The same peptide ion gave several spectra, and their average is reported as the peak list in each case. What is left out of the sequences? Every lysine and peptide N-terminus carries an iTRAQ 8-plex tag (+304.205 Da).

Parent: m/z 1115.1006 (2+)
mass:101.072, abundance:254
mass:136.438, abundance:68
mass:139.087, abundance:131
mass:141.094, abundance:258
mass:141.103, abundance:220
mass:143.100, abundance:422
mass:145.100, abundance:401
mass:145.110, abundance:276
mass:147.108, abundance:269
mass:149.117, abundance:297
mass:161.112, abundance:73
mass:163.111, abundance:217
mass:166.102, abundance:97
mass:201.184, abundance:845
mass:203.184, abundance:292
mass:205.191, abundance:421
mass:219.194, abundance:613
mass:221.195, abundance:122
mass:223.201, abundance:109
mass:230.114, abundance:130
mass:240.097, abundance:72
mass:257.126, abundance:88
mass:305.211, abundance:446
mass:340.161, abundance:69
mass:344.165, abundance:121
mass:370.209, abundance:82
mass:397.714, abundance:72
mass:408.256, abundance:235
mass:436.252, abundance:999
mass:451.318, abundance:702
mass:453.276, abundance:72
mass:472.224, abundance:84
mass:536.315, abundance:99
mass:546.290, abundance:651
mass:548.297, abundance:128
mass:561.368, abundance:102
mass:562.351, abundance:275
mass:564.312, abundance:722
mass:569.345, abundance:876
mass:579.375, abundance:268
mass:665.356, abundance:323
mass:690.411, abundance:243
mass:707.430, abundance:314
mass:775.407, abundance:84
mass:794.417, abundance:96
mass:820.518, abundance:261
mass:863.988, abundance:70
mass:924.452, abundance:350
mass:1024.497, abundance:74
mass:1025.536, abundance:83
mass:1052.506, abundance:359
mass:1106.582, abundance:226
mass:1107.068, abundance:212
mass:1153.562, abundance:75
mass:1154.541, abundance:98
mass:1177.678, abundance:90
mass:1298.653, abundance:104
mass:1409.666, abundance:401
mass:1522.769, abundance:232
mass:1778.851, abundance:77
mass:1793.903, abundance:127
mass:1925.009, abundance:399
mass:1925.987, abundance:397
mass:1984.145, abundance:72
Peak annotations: 101.072 Imm-Q, 230.114 internal QT, 257.126 internal QQ, 305.211 tag ion, 370.209 internal QQI, 408.256 a1, 436.252 b1, 451.318 y1, 536.315 a2, 546.290 b2-H2O, 561.368 y2-H2O, 562.351 y2-NH3, 564.312 b2, 579.375 y2, 665.356 b3, 690.411 y3-NH3, 707.430 y3, 775.407 b4-H2O, 820.518 y4, 924.452 b5, 1052.506 b6, 1106.582 prec-NH3++, 1107.068 prec-NH3++ isotope, 1153.562 b7, 1177.678 y7, 1409.666 b9, 1522.769 b10, 1778.851 b12
Peptide candidates:
* MQTQMQTQQIQQK, 99%
PTMs: only the fixed ones
Molecular formula: C79[13C]14H161N27[15N]2O29S2
Explained intensity: 50%

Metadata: Derived from Escherichia coli. Tandem mass spectra were obtained by HCD.